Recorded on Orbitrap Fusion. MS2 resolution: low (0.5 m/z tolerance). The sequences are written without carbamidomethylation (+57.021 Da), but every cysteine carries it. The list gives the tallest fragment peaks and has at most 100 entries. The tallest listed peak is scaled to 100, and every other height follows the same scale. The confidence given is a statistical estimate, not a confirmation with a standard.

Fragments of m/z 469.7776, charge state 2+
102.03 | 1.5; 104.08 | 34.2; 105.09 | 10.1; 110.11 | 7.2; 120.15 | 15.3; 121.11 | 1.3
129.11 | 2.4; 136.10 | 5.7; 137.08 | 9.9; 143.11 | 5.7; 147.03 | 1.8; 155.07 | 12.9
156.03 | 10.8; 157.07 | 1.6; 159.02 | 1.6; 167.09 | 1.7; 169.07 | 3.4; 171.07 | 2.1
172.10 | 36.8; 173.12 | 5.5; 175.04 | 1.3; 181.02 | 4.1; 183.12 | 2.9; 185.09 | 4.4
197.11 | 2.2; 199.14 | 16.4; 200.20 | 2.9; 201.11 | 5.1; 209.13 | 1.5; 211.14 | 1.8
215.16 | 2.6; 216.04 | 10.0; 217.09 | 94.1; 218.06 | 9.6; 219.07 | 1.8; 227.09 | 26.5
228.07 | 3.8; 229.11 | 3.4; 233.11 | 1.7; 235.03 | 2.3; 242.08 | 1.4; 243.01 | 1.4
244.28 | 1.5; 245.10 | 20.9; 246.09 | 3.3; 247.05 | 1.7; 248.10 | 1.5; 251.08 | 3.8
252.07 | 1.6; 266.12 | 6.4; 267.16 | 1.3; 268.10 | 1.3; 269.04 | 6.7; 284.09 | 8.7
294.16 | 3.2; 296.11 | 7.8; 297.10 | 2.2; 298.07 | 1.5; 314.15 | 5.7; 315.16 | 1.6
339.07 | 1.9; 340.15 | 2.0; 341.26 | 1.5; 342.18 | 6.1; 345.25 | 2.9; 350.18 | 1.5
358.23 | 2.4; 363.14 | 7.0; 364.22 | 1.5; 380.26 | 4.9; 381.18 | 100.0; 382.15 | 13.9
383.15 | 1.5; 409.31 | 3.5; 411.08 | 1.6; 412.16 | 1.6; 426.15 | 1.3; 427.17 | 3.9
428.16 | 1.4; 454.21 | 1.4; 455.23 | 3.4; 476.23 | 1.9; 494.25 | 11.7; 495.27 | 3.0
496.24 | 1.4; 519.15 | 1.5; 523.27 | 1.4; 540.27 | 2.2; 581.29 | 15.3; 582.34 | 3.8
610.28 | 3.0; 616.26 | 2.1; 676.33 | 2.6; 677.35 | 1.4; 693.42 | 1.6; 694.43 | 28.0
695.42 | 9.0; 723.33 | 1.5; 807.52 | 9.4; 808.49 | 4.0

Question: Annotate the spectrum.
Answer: 381.18: y3+; 217.09: a2+; 694.43: y6+; 227.09: b2-H2O+; 245.10: b2+; 581.29: y5+; 382.15: y3+ isotope; 155.07: y1+; 494.25: y4+; 137.08: y1-H2O+; 807.52: y7+; 695.42: y6+ isotope; 284.09: y2+; 363.14: y3-H2O+; 266.12: y2-H2O+; 808.49: y7+ isotope; 427.17: b4-H2O+; 582.34: y5+ isotope; 495.27: y4+ isotope; 676.33: y6-H2O+; 358.23: b3+; 540.27: b5-H2O+; 364.22: y3-H2O+ isotope; 428.16: b4-H2O+ isotope

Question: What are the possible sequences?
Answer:
1. MLLSLPEK(+8.01): almost certain, 99%

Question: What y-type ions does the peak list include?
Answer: y1, y2, y3, y4, y5, y6 and y7.